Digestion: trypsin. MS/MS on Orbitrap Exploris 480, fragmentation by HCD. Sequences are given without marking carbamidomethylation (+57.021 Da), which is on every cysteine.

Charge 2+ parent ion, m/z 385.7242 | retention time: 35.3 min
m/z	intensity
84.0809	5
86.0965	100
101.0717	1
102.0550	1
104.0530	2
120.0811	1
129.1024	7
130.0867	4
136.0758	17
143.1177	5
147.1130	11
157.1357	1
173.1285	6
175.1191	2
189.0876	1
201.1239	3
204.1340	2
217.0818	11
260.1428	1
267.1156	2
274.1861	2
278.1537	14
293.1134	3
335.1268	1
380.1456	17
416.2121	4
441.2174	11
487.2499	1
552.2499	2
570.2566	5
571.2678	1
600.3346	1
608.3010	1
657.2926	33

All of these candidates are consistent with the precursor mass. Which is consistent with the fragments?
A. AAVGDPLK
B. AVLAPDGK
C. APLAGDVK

B, sequence AVLAPDGK. Counting the matched b and y ions gives 1 for A, 5 for B and 1 for C.

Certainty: 0.98
Peak labels:
mz,ion
147.1130,y1+
204.1340,y2+
416.2121,y4+
487.2499,y5+
600.3346,y6+
129.1024,y1-H2O+
130.0867,y1-NH3+
143.1177,a2+
84.0809,K-NH3 immonium
86.0965,L/I immonium